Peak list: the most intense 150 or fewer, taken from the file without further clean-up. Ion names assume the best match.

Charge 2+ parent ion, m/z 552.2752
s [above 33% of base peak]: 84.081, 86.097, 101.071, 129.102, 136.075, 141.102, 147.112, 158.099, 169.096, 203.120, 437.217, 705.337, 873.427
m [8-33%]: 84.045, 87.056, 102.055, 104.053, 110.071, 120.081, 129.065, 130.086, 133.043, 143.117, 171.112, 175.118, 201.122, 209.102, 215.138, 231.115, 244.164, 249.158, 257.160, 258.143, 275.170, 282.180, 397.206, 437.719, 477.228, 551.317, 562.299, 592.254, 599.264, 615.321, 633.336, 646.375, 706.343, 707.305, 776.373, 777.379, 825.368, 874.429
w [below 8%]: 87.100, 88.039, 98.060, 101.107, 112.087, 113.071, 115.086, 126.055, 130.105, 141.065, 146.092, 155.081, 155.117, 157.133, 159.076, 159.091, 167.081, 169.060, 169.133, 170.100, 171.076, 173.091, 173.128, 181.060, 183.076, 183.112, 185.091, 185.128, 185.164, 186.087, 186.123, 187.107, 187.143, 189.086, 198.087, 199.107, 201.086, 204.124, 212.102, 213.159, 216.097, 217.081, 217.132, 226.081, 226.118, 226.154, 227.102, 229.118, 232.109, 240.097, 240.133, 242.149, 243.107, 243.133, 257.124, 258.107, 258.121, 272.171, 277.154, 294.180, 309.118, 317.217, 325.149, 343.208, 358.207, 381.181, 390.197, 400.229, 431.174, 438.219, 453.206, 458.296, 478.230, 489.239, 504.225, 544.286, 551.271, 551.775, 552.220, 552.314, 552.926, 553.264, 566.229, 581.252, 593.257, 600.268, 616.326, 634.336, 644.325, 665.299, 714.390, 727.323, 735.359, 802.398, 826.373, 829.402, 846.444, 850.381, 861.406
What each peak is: {"147.112": "y1", "275.170": "y2", "390.197": "y3", "477.228": "y4", "592.254": "y5", "705.337": "y6", "776.373": "y7", "873.427": "y8", "437.217": "y8++", "231.115": "b2", "129.102": "y1-H2O", "130.086": "y1-NH3", "257.160": "y2-H2O", "258.143": "y2-NH3", "203.120": "a2", "282.180": "internal PAL", "397.206": "internal PALD", "431.174": "internal LDSD", "599.264": "internal PALDSD", "84.045": "Q-NH3 immonium", "84.081": "K-NH3 immonium", "86.097": "L/I immonium", "88.039": "D immonium", "101.071": "Q immonium", "101.107": "K immonium", "104.053": "M immonium", "87.100": "L/I immonium M+1", "130.105": "y1-H2O M+1", "204.124": "a2 M+1", "437.719": "y8++ M+1", "438.219": "y8++ M+2", "478.230": "y4 M+1", "593.257": "y5 M+1", "600.268": "internal PALDSD M+1", "706.343": "y6 M+1", "777.379": "y7 M+1", "874.429": "y8 M+1"}
Candidate sequences:
  MVPALDSDQK (99%)
Modifications: none
Elemental formula: C46H78N12O17S
Mass error: +2.7 ppm
Intensity explained: 52%
Bonds covered: 8 of 9
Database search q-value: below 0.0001
Organism: Sparus aurata
Measured neutral mass: 1102.536 Da
Order not fixed by the main ion series: M1-V2

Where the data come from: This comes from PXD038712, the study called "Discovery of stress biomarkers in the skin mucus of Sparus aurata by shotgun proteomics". The sample was taken from Sparus aurata. The sample: material: skin mucus; treatment: hypoxia. For digestion, trypsin was used. Mass spectrometer: Q Exactive.